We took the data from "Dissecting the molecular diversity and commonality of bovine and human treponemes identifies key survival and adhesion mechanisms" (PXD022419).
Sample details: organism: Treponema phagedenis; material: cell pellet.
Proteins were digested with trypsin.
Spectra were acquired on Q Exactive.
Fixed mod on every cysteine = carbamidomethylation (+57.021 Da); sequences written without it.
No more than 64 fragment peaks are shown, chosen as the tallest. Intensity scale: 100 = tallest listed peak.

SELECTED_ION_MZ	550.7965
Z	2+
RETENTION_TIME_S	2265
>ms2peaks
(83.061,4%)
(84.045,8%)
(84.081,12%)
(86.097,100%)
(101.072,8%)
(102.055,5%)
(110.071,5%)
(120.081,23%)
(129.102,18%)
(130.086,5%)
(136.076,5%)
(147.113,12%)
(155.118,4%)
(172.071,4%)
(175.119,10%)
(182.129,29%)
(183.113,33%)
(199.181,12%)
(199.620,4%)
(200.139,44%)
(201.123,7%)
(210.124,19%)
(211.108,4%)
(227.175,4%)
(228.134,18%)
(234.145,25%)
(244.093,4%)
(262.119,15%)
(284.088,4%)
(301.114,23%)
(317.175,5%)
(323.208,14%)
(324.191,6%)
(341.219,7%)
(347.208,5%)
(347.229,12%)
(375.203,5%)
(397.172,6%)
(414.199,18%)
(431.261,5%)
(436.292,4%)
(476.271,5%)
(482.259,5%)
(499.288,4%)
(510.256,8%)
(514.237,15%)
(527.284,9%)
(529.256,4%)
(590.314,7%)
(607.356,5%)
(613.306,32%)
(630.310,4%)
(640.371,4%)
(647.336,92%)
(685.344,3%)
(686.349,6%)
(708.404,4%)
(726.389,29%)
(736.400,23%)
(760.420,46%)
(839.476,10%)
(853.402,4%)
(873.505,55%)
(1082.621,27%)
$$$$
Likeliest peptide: GGFLLVSHDR
Probability correct: 0.99
Modifications: none | Chemical formula: C49H77N15O14 | Mass error: +0.9 ppm | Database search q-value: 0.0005 | Stretches of unproven order: G1-F3, S7-D9
Fragment ions: 175.119 -> y1, 514.237 -> y4, 613.306 -> y5, 726.389 -> y6, 839.476 -> y7, 262.119 -> b3, 375.203 -> b4, 347.208 -> a4, 86.097 -> imm(L/I), 110.071 -> imm(H), 120.081 -> imm(F)
Probably co-isolated: QVLIGNEISK, charge 2, m/z 550.82; its peaks: 147.113 -> y1, 228.134 -> b2, 234.145 -> y2, 341.219 -> b3, 347.229 -> y3, 476.271 -> y4, 590.314 -> y5, 647.336 -> y6, 760.420 -> y7, 873.505 -> y8